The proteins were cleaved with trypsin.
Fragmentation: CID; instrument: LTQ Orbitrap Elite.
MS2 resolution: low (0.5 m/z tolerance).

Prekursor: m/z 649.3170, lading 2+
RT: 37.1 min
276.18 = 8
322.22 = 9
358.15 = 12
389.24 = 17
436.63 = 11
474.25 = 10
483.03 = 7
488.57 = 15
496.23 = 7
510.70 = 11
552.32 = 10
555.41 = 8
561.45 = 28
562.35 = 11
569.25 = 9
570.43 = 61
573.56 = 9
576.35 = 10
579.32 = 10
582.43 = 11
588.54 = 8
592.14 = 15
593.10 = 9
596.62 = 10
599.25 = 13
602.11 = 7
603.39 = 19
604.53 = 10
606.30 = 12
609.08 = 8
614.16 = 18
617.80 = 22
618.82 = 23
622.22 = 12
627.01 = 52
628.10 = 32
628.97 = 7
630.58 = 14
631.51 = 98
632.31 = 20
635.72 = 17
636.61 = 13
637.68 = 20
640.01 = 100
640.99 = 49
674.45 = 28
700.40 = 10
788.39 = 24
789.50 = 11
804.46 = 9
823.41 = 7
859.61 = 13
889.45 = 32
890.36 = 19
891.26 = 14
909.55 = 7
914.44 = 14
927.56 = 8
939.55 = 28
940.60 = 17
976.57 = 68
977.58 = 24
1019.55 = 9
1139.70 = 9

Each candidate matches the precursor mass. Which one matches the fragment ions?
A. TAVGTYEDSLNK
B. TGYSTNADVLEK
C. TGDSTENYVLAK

Option B: TGYSTNADVLEK.

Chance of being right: 99%
Peak identities:
* 276.18 = y2
* 322.22 = b3
* 389.24 = y3
* 570.43 = y10^2
* 603.39 = y5
* 606.30 = b6-H2O
* 640.01 = parent-H2O^2
* 674.45 = y6
* 788.39 = y7
* 789.50 = y7 M+1
* 889.45 = y8
* 890.36 = y8 M+1
* 909.55 = b9
* 976.57 = y9
* 977.58 = y9 M+1
* 1139.70 = y10